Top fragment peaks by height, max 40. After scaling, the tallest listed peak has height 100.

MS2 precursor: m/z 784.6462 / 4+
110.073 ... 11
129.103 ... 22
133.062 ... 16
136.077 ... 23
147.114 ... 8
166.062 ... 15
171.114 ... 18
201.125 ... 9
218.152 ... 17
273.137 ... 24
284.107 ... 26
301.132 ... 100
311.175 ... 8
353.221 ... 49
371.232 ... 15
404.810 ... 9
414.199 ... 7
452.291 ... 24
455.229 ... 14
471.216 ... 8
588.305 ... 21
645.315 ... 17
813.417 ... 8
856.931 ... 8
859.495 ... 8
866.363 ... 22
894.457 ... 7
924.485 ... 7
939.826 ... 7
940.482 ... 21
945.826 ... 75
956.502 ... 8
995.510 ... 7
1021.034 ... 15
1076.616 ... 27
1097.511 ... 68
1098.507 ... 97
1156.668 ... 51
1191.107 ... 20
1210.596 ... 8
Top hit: YHPDKNPNEGEKFKQISQAYEVLSDAK [high, 90%]
Molecular formula: C139H211N37O46; Error: +7.9 ppm; Bonds covered: 8 of 26; Observed mass: 3134.556 Da; Residues whose order the peaks leave open: Y1-H2, P3-N6, P7-E9, G10-I16, S17-Q18, Y20-D25
Assignments:
* 301.132 = b2
* 945.826 = y25^3
* 273.137 = a2
* 136.077 = immonium Y
* 129.103 = y1-18
* 1191.107 = y21^2
* 218.152 = y2
* 1021.034 = y18^2
* 455.229 = PDKN internal
* 110.073 = immonium H
* 201.125 = y2-17
* 1210.596 = y11
* 147.114 = y1
* 995.510 = y9
* 924.485 = y8

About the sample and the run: Sample organism: Homo sapiens. Digest: trypsin. MS/MS fragmentation: HCD.